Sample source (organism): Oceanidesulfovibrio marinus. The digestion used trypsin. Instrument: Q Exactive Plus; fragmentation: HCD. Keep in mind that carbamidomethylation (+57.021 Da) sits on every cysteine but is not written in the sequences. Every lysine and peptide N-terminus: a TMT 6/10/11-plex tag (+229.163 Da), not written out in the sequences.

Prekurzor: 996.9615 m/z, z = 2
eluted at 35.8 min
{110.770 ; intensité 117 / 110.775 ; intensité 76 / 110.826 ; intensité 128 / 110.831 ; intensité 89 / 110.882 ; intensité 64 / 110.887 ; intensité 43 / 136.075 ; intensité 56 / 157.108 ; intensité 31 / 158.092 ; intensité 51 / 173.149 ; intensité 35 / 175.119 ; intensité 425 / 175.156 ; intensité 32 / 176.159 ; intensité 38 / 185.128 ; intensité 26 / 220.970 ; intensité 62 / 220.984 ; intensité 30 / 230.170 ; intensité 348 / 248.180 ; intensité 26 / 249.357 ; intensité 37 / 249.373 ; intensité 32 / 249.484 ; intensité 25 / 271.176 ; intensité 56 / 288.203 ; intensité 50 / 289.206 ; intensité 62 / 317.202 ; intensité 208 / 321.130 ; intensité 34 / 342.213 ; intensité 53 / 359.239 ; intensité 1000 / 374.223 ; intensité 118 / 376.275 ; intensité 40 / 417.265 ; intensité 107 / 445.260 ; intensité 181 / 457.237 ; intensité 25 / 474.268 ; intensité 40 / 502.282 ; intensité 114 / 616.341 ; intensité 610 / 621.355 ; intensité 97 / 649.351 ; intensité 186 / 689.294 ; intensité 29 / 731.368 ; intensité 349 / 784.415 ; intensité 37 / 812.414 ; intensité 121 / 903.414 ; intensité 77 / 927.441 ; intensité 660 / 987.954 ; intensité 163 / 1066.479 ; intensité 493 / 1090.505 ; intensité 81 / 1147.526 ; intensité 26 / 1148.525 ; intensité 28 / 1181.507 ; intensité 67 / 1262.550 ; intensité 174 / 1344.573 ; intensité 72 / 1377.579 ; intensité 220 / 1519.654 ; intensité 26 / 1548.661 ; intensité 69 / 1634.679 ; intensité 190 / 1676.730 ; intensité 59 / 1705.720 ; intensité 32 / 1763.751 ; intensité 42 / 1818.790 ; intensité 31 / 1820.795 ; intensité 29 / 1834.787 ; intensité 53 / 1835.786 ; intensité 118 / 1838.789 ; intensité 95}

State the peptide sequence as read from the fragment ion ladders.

The precursor is at m/z 996.9615, its charge is 2+, and its neutral mass is 1991.908 Da.

Start at 19.018 (water plus a proton) and follow the y series from the C-terminus:
y1 175.119: +156.101 = R
y2 288.203: +113.084 = L/I
y3 359.239: +71.036 = A
y4 474.268: +115.029 = D
y6 616.341: +142.073 = a mass that would fit A + A
y7 731.368: +115.027 = D
y9 903.414: +172.046 = a mass that would fit D + G
y10 1066.479: +163.065 = Y
y11 1181.507: +115.028 = D
y12 1344.573: +163.066 = Y
y14 1548.661: +204.088 = a mass that would fit F + G
y? 1676.730: +128.069 = a mass that would fit Q, or A + G
Difference between MH+ and the last y ion: 316.19 = S with the terminal +229.16

From the N-terminus, the b series, with one proton (1.007) as its origin:
b1 317.202: +316.195 = S with the terminal +229.16
b2 374.223: +57.021 = G
b3 445.260: +71.037 = A
b4 502.282: +57.022 = G
b5 649.351: +147.069 = F
b6 812.414: +163.063 = Y
b7 927.441: +115.027 = D
b8 1090.505: +163.064 = Y
b9 1147.526: +57.021 = G
b10 1262.550: +115.024 = D
b11 1377.579: +115.029 = D
b13 1519.654: +142.075 = a mass that would fit A + A
b14 1634.679: +115.025 = D
b15 1705.720: +71.041 = A
b16 1818.790: +113.070 = L/I
Whole peptide (MH+, less water) minus the last b ion: 156.12 = R

So far the sequence reads SGAGFYDYGDD[gap 142.075]DALR, with masses in place of the unread parts. Each L may be isoleucine.

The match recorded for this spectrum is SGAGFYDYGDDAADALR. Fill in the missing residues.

142.075 Da is AA, whose residues add up to 142.074.
Calculated mass 1991.906 Da; observed 1991.908 Da.

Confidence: confident
Ion assignments:
immonium Y	136.075
y1-H2O+	157.108
y1-NH3+	158.092
y1+	175.119
AL internal	185.128
tag ion	230.170
y2-NH3+	271.176
y2+	288.203
a1+	289.206
b1+	317.202
y3-NH3+	342.213
y3+	359.239
b2+	374.223
a3+	417.265
b3+	445.260
y4-NH3+	457.237
y4+	474.268
b4+	502.282
y6+	616.341
a5+	621.355
b5+	649.351
y7+	731.368
a6+	784.415
b6+	812.414
y9+	903.414
b7+	927.441
precursor-H2O++	987.954
y10+	1066.479
b8+	1090.505
b9+	1147.526
b9+ isotope	1148.525
y11+	1181.507
b10+	1262.550
y12+	1344.573
b11+	1377.579
b13+	1519.654
y14+	1548.661
b14+	1634.679
y16+	1676.730
b15+	1705.720
b16+	1818.790